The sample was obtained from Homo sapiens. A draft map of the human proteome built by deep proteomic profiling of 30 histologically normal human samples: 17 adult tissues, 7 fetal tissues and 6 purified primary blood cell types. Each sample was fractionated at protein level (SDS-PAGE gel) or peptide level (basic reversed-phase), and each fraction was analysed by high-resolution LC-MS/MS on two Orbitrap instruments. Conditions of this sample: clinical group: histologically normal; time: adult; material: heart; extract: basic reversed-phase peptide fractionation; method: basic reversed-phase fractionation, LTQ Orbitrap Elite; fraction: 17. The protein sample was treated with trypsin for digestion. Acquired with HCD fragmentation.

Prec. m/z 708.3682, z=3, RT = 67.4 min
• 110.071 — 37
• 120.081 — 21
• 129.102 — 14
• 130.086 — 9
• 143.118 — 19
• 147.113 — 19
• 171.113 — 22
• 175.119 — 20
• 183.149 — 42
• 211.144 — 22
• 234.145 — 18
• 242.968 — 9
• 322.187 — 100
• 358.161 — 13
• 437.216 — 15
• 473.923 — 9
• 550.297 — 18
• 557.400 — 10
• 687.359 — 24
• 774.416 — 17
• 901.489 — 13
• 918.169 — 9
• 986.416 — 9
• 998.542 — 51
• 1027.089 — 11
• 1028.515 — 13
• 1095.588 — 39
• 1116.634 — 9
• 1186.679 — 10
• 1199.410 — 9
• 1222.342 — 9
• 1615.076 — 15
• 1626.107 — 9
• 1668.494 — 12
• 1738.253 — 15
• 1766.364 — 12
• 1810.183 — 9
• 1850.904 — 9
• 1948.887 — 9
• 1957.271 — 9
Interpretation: PITC(+57.02)KDELAPPTLHLDFR [0.99]
PTMs: carbamidomethylation on C4
Molecular formula: C95H151N25O28S
Precursor error: -2.5 ppm
Intensity explained: 58%
Bond coverage: 9 of 17
Organism: Homo sapiens
Order not shown by the fragments: P1-I2, T3-A9, T12-L13
Peak assignments: 110.07 (H immonium); 120.08 (F immonium); 175.12 (y1+); 183.15 (a2+); 211.14 (b2+); 322.19 (y2+); 358.16 (DEL internal); 437.22 (y3+); 550.30 (y4+); 687.36 (y5+); 901.49 (y7+); 998.54 (y8+); 1028.52 (b9+); 1095.59 (y9+)